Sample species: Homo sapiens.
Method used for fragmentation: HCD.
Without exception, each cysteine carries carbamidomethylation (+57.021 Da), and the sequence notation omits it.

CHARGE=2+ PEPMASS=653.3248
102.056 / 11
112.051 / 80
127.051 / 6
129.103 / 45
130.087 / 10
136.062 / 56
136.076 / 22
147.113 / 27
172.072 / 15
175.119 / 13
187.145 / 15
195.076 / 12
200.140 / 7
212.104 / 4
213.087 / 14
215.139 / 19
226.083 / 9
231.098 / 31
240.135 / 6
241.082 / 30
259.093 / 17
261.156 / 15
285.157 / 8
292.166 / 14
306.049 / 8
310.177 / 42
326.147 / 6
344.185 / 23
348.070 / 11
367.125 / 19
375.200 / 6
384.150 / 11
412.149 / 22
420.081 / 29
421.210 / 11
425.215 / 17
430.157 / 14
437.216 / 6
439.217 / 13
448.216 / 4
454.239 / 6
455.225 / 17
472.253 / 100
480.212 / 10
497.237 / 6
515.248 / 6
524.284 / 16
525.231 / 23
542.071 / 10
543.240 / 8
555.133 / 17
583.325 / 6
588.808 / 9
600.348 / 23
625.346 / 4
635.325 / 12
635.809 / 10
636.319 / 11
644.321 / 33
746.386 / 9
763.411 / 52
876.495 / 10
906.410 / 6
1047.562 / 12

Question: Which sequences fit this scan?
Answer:
  EQ[+0.9840]GNIYKPNNK, 0.99

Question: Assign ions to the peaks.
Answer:
a1	102.056
y1-H2O	129.103
y1-NH3	130.087
imm. Y	136.076
y1	147.113
internal GN	172.072
internal PN	212.104
a2	231.098
b2-H2O	241.082
b2	259.093
y2	261.156
internal GNI	285.157
y5-NH3 2+	292.166
internal PNN	326.147
y3	375.200
b4-H2O	412.149
b4	430.157
internal GNIY	448.216
y4-H2O	454.239
y4-NH3	455.225
y4	472.253
a5	515.248
y9 2+	524.284
b5-H2O	525.231
b5	543.240
y5-NH3	583.325
y10 2+	588.808
y5	600.348
parent-H2O 2+	644.321
y6-NH3	746.386
y6	763.411
y7	876.495
y9	1047.562

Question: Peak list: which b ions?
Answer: b2, b4 and b5.

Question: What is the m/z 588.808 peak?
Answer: The m/z 588.808 peak is y10 2+, meaning the last 10 residues (QGNIYKPNNK), charge 2+.

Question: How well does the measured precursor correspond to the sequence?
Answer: With a calculated m/z of 653.3253, the error comes to -0.8 ppm.

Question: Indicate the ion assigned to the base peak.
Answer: That's y4 at m/z 472.253, in other words the last 4 residues (PNNK), charge 1+.